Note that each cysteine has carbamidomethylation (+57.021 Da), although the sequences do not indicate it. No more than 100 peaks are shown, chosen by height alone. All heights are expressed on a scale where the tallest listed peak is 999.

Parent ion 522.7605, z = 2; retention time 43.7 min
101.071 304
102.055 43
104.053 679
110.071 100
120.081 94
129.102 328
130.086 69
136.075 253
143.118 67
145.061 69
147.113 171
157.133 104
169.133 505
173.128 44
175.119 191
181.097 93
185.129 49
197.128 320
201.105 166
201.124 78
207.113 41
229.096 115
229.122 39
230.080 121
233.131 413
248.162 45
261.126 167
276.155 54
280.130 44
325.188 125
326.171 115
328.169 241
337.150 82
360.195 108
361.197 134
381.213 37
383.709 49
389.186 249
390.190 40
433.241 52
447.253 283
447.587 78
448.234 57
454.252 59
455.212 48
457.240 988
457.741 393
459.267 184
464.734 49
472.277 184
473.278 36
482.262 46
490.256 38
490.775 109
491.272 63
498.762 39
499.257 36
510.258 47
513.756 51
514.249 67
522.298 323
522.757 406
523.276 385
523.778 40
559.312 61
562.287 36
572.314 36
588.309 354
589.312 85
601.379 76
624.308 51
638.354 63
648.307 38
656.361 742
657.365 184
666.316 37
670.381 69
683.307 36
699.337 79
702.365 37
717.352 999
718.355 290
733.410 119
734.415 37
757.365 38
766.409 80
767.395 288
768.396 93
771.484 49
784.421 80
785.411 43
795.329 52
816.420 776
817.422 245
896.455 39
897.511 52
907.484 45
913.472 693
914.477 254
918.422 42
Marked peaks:
- 175.119: y1 +R
- 360.195: y3 +AN
- 459.267: y4 +V
- 588.309: y5 +E
- 717.352: y6 +E
- 816.420: y7 +V
- 913.472: y8 +P
- 457.240: y8++
- 328.169: b3 +MPV
- 699.337: y6-H2O
- 448.234: y8-H2O++
- 201.105: a2
- 513.756: precursor-H2O++
- 514.249: precursor-NH3++
- 522.757: precursor++
- 169.133: internal-PV-CO
- 197.128: internal-PV
- 326.171: internal-PVE
- 455.212: internal-PVEE
- 102.055: imm(E)
- 104.053: imm(M)
- 457.741: y8++ isotope
- 589.312: y5 isotope
- 718.355: y6 isotope
- 817.422: y7 isotope
- 914.477: y8 isotope
Peptide matches:
- MPVEEVANR (99%)
Modifications: none | Formula: C43H73N13O15S | Monoisotopic mass: 1043.5070 Da | Share of listed intensity explained: 51% | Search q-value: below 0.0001 | Protein: HTH domain-containing protein (GA574_10665, A0A7J5P3B4) | Protein's organism: Bacteroides xylanisolvens
Probable second peptide in the scan: M[Oxidation]LQPSPVEK [z=2] - y1 147.113, b2 261.126, y2 276.155, b3 389.186, y4 472.277, y5 559.312, y6 656.361, y7 784.421

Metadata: Protein cleavage by trypsin. The measurements used Orbitrap Exploris 480 as the mass spectrometer and HCD for fragmentation.